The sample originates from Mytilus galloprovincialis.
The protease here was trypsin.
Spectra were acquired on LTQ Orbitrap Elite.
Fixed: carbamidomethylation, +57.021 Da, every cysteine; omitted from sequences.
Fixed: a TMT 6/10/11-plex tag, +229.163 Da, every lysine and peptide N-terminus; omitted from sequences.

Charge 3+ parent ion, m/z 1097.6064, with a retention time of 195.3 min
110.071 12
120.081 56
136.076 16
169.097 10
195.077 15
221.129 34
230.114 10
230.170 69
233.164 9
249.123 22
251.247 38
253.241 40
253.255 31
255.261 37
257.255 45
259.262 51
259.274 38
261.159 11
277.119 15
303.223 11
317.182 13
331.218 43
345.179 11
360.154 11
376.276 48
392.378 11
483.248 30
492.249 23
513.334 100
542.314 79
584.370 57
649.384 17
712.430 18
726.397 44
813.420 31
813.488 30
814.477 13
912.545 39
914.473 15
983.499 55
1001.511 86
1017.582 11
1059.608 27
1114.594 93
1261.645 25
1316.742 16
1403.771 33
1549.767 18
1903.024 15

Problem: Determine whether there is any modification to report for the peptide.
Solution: None.

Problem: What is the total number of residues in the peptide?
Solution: 27 residues long.

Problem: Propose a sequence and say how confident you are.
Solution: TPNPSSTSLFETGLLISSGLFVTQAHK
Match confidence: 0.99
Competing matches: n/a

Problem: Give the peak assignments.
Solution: y2 = 513.334; b9 = 1114.594; b8 = 1001.511; b3 = 542.314; tag ion = 230.170; y3 = 584.370; imm. F = 120.081; b8-H2O = 983.499; y1 = 376.276; b5 = 726.397; b1 = 331.218; y6 = 912.545; y11 = 1403.771; b6 = 813.420; y5 = 813.488; y7 = 1059.608; b10 = 1261.645; internal FE-CO = 249.123; y4 = 712.430; y10 = 1316.742; internal FE = 277.119; b7 = 914.473; imm. H = 110.071; internal LF = 261.159; internal ISSG = 345.179; a1 = 303.223; internal TQ = 230.114; internal LF-CO = 233.164

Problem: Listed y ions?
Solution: y1, y2, y3, y4, y5, y6, y7, y10 and y11.

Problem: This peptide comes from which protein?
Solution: Cytochrome c oxidase subunit 3 (COX3, A0A024D9Z8), residues 124 to 150; the same sequence is also encoded elsewhere (other genes: 43).